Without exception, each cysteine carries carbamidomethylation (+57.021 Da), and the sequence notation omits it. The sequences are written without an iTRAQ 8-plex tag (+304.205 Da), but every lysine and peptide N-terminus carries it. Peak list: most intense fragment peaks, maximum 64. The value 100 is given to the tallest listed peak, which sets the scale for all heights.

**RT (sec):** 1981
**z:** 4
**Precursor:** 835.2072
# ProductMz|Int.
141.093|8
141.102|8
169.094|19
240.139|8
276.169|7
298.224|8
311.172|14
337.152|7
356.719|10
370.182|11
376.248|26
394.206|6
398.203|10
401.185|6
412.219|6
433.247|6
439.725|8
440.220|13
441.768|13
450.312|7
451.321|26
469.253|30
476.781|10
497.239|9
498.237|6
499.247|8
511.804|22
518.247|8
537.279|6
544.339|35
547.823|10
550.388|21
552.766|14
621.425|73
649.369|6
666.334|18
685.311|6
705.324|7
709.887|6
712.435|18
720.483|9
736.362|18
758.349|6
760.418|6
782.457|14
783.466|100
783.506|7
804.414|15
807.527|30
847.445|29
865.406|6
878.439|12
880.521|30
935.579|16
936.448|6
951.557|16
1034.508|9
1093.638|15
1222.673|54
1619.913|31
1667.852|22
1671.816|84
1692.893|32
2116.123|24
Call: APAPAAPAAAEPQAEAPAAAASSEQSVAVK
Estimated probability: 99%
Molecular formula: C131[13C]14H237N39[15N]2O48
Theoretical neutral mass: 3336.7775 Da
Matched intensity: 48%
Cleavages seen: 15 of 29
Protein: Brain acid soluble protein 1 (Basp1, Q91XV3)
Species: Mus musculus
Stretches of unproven order: P2-A3, P4-A5, P12-A16, P17-E24
Fragment assignments:
- 451.321: y1+
- 550.388: y2+
- 621.425: y3+
- 720.483: y4+
- 807.527: y5+
- 935.579: y6+
- 1619.913: y14+
- 2116.123: y19+
- 376.248: b1+
- 544.339: b3+
- 712.435: b5+
- 783.466: b6+
- 880.521: b7+
- 951.557: b8+
- 1093.638: b10+
- 1222.673: b11+
- 311.172: int(APAA)
- 497.239: int(PQAEA)

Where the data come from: Sample source (organism): Mus musculus. The peptides come from proteins digested with trypsin. The mass spectrometer was 5800 TOF/TOF.